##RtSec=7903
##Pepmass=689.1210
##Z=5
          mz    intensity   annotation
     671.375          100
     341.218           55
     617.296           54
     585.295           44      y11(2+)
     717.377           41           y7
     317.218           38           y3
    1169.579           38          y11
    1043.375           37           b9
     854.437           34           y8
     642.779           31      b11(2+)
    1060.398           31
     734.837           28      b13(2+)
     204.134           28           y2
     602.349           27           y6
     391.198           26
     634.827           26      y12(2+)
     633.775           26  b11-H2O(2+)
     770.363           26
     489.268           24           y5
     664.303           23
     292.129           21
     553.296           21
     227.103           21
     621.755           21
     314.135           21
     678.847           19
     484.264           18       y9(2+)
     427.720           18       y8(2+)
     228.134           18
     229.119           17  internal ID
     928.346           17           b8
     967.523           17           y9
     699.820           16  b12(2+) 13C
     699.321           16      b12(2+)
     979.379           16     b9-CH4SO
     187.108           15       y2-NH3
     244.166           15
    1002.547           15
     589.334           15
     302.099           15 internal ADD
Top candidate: M(+15.99)IDHGENDDKIIAVAADDM(+15.99)SVSDIHDIGDLGK
P(correct): 0.90
Monoisotopic mass: 3440.5712 Da
Backbone bonds with an ion: 14 of 31
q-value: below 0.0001
Source protein: inorganic diphosphatase (ppa, Q8KE67)
Location: 58-89
Species: Chlorobaculum tepidum
Observed mass: 3440.569 Da
Order taken from the database: M1-D8, K10-I11, V14-S20, S22-D23, G28-D29, G31-K32

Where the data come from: Material from Chlorobaculum tepidum TLS was analysed. The protease here was trypsin. The fragmentation method was HCD.